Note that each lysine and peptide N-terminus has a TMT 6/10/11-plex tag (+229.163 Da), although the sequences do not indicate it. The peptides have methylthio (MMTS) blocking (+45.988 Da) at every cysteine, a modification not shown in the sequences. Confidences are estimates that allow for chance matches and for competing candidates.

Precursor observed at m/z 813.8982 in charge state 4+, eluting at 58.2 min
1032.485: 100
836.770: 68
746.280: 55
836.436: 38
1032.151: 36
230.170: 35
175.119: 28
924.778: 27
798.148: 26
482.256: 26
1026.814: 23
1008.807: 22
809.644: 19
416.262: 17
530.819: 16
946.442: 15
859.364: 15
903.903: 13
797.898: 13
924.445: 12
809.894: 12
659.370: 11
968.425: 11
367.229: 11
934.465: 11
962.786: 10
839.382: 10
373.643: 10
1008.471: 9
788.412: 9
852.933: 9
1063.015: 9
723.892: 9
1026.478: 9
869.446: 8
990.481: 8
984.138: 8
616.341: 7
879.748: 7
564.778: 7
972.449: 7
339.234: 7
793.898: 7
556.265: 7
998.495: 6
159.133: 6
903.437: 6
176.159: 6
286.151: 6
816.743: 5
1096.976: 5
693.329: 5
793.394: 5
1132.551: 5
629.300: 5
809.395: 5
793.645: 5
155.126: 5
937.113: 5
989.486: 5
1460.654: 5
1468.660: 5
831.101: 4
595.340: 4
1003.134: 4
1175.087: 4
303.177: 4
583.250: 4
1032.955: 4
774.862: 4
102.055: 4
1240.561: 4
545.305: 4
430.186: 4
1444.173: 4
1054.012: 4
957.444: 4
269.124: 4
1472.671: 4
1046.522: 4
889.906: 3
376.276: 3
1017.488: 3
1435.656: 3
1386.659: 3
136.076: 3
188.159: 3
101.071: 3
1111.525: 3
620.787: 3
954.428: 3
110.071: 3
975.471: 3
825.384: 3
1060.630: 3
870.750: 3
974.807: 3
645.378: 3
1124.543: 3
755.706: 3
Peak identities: {"y18(3+) isotope": 836.770, "b4": 746.280, "y18(3+)": 836.436, "whole tag": 230.170, "y1": 175.119, "y20(3+) isotope": 924.778, "b2": 482.256, "b21(3+)": 1026.814, "precursor-NH3(4+)": 809.644, "y3": 416.262, "y7(2+)": 530.819, "b19(3+)": 946.442, "b5": 859.364, "b12(2+)": 903.903, "y20(3+)": 924.445, "precursor-NH3(4+) isotope": 809.894, "y9(2+)": 659.370, "b13(2+)": 968.425, "b1": 367.229, "y13(2+)": 934.465, "y21(3+)": 962.786, "b11(2+)": 839.382, "b4(2+)": 373.643, "y11(2+)": 788.412, "y12(2+)": 852.933, "y15(2+)": 1063.015, "y10(2+)": 723.892, "b20(3+)": 984.138, "y5": 616.341, "b17(3+)": 879.748, "b7(2+)": 564.778, "b6": 972.449, "a1": 339.234, "b7-NH3(2+)": 556.265, "y14(2+)": 998.495, "y2-NH3": 286.151, "b15(2+)": 1096.976, "b9(2+)": 693.329, "y16-NH3(2+)": 1132.551, "b8(2+)": 629.300, "precursor-H2O(4+)": 809.395, "y14-H2O(2+)": 989.486, "y8(2+)": 595.340, "y2": 303.177, "b10(2+)": 774.862, "imm(E)": 102.055, "b8-NH3": 1240.561, "y4": 545.305, "b5(2+)": 430.186, "y15-H2O(2+)": 1054.012, "imm(Y)": 136.076, "imm(Q)": 101.071, "b7-NH3": 1111.525, "b8-NH3(2+)": 620.787, "imm(H)": 110.071, "y7": 1060.630, "int. ESKA": 645.378}
Possible identities:
  HDCDLLREQYEEEQESKAELQR - almost certain
Mods: only the fixed ones
Theoretical neutral mass: 3251.5593 Da
Mass error: +1.4 ppm
Explained intensity: 65%
Cleavages seen: 19 of 21
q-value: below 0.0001
Protein's organism: Mus musculus
Neutral mass: 3251.564 Da
Order taken from the database: C3-D4, S16-K17

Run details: Organism(s): Mus musculus. Sample details: strain: C57BL/6J; material: quadriceps muscle; extract: TiO2 phosphopeptide enrichment (acetyl-lysine flow-through); sex: female; mixed groups: young, aged, aged + Corylin, pooled reference. Digestion: trypsin. Acquisition instrument: Orbitrap Fusion Lumos.